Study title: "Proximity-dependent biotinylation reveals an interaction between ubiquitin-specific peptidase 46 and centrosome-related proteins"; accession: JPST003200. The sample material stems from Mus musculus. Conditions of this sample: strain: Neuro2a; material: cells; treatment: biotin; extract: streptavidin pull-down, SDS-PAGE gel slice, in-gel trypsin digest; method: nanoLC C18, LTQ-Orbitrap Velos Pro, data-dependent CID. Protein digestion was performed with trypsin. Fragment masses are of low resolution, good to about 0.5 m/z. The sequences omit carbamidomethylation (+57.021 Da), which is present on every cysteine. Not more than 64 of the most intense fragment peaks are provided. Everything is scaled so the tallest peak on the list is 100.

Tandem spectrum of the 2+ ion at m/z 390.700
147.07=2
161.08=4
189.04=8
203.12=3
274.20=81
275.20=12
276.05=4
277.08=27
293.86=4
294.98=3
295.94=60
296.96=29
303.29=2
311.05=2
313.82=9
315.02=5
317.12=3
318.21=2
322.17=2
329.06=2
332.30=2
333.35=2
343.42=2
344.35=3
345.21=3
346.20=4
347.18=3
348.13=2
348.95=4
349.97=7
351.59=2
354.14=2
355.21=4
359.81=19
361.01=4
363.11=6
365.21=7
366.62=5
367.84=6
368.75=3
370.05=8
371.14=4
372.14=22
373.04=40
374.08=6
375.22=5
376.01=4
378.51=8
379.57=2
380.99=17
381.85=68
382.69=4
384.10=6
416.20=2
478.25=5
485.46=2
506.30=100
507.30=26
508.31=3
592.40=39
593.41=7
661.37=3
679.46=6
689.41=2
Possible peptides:
1) TSNLSMK (0.95)
PTMs: none
Molecular formula: C31H57N9O12S
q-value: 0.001
Species: Mus musculus
Order not shown by the fragments: S5-K7
What each peak is:
* 161.08 = a2
* 189.04 = b2
* 303.29 = b3
* 365.21 = y3
* 381.85 = parent-H2O++
* 416.20 = b4
* 478.25 = y4
* 592.40 = y5
* 593.41 = y5 isotope
* 661.37 = y6-H2O
* 679.46 = y6